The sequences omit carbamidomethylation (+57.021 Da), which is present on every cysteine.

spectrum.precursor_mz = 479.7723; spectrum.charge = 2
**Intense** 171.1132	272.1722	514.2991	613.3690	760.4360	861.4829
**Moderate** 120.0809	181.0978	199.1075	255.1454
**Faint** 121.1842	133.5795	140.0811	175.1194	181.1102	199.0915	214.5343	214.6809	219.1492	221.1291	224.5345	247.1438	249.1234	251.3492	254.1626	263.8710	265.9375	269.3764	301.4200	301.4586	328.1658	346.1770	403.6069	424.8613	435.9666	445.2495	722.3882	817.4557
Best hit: PTFVLEPR
Est. probability: 99%
Elemental formula: C45H71N11O12 | Precursor error: +1.8 ppm | Explained intensity: 91% | Bonds covered: 6 of 7 | Protein match: Oxysterol-binding protein-related protein 5 (OSBPL5, Q9H0X9) | Taxon: Homo sapiens | Precursor neutral mass: 957.530 Da
Marked peaks: 760.4360 y6, 272.1722 y2, 861.4829 y7, 613.3690 y5, 514.2991 y4, 171.1132 a2, 199.1075 b2, 181.0978 b2-H2O, 255.1454 y2-NH3, 120.0809 F immonium, 346.1770 b3, 221.1291 internal TF-CO, 328.1658 b3-H2O, 175.1194 y1, 249.1234 internal TF, 219.1492 internal FV-CO, 445.2495 b4, 247.1438 internal FV, 254.1626 y2-H2O

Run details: The sample comes from Homo sapiens. MS/MS fragmentation: HCD.